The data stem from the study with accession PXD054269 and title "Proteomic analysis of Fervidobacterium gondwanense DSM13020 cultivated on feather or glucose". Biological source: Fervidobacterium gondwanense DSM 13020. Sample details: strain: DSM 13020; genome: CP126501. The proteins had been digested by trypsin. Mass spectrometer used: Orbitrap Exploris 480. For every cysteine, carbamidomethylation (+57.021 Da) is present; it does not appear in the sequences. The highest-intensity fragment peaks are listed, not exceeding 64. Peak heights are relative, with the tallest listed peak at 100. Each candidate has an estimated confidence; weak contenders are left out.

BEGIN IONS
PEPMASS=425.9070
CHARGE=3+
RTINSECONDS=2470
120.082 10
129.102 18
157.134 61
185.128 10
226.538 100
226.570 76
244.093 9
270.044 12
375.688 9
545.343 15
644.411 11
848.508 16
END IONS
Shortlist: {"ALNEGFVEIKR": "90%"}
Modified residues: none | Formula: C57H94N16O17 | Share of listed intensity explained: 35% | Cleavages seen: 4 of 10 | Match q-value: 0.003 | Source protein: Proline--tRNA ligase (proS, A0A1M7T4W5) | Species: Fervidobacterium gondwanense | Neutral mass: 1274.699 Da
Ion assignments: 157.134 = a2, 848.508 = y7, 545.343 = y4, 644.411 = y5, 120.082 = imm. F, 185.128 = b2